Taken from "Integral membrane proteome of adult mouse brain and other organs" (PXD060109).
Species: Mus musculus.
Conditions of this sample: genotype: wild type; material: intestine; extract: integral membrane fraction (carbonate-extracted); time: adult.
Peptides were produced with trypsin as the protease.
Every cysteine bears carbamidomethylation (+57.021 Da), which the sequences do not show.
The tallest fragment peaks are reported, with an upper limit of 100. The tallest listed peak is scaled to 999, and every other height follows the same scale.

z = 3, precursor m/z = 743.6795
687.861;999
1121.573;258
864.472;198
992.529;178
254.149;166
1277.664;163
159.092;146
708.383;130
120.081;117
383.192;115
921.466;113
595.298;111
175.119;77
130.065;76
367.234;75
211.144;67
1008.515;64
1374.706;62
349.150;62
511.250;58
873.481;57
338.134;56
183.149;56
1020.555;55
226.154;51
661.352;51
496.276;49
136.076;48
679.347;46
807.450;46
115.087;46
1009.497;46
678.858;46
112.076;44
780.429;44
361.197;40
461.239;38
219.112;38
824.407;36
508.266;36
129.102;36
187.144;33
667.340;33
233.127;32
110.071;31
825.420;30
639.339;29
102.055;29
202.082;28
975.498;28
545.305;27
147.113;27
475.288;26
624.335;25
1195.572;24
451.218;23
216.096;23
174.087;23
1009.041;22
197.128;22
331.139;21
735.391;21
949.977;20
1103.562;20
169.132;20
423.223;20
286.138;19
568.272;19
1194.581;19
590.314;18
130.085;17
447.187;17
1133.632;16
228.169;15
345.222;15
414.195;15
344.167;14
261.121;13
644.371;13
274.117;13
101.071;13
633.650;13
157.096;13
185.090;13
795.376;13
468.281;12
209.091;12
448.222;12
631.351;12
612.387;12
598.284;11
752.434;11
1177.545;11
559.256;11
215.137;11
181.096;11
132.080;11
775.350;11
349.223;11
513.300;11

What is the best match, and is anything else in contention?
- NSFVGWNTEWSPYADQSIK, 0.99

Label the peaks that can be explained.
| m/z | ion |
|---|---|
| 101.071 | imm Q |
| 102.055 | imm E |
| 120.081 | imm F |
| 129.102 | y1-H2O |
| 130.085 | y1-NH3 |
| 136.076 | imm Y |
| 147.113 | y1 |
| 159.092 | imm W |
| 174.087 | a2 |
| 202.082 | b2 |
| 331.139 | b3-H2O |
| 349.150 | b3 |
| 448.222 | b4 |
| 461.239 | y8++ |
| 475.288 | y4 |
| 590.314 | y5 |
| 661.352 | y6 |
| 824.407 | y7 |
| 921.466 | y8 |
| 1177.545 | y10-NH3 |
| 1194.581 | y10 |